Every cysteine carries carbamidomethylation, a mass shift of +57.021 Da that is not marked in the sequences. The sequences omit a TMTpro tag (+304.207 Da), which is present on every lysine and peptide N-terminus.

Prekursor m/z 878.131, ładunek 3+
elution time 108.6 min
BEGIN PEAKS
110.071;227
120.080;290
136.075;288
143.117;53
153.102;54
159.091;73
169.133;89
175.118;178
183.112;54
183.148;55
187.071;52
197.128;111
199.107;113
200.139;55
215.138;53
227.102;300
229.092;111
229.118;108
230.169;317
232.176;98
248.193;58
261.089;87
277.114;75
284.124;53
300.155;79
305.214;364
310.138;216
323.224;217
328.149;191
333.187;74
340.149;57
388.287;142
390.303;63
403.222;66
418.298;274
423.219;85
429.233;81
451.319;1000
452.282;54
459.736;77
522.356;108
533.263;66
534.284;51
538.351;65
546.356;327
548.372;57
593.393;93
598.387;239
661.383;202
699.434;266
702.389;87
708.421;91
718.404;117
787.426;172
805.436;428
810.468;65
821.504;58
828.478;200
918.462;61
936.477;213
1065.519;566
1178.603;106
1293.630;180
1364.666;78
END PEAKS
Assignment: LQDGSMEIDAVNNLETFK [confident]
Mods: only the fixed ones | Molecular formula: C102[13C]14H188N24[15N]4O38S | Theoretical neutral mass: 2631.3711 Da | Matched intensity: 57% | Bonds covered: 14 of 17 | Source protein: Leukocyte cell-derived chemotaxin 1 (Cnmd, Q9Z1F6) | Observed mass: 2631.371 Da | Residues the ladder does not order: V11-L14
Explained peaks:
BEGIN PEAKS
110.071;227 <?>
120.080;290 <immonium F>
136.075;288 <?>
143.117;53 <?>
153.102;54 <?>
159.091;73 <?>
169.133;89 <?>
175.118;178 <?>
183.112;54 <?>
183.148;55 <?>
187.071;52 <internal DA>
197.128;111 <?>
199.107;113 <?>
200.139;55 <?>
215.138;53 <?>
227.102;300 <?>
229.092;111 <internal NN>
229.118;108 <internal ID>
230.169;317 <?>
232.176;98 <?>
248.193;58 <?>
261.089;87 <internal ME>
277.114;75 <?>
284.124;53 <?>
300.155;79 <internal IDA>
305.214;364 <cleaved tag>
310.138;216 <?>
323.224;217 <?>
328.149;191 <?>
333.187;74 <?>
340.149;57 <?>
388.287;142 <?>
390.303;63 <a1>
403.222;66 <?>
418.298;274 <b1>
423.219;85 <?>
429.233;81 <?>
451.319;1000 <y1>
452.282;54 <?>
459.736;77 <?>
522.356;108 <?>
533.263;66 <?>
534.284;51 <?>
538.351;65 <?>
546.356;327 <b2>
548.372;57 <?>
593.393;93 <?>
598.387;239 <y2>
661.383;202 <b3>
699.434;266 <y3>
702.389;87 <?>
708.421;91 <?>
718.404;117 <b4>
787.426;172 <b5-H2O>
805.436;428 <b5>
810.468;65 <y4-H2O>
821.504;58 <?>
828.478;200 <y4>
918.462;61 <b6-H2O>
936.477;213 <b6>
1065.519;566 <b7>
1178.603;106 <b8>
1293.630;180 <b9>
1364.666;78 <b10>
END PEAKS

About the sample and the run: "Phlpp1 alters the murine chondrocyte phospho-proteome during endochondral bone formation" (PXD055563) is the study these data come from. Sample: Mus musculus. Protein digestion was performed with trypsin. Spectra from Orbitrap Fusion Lumos.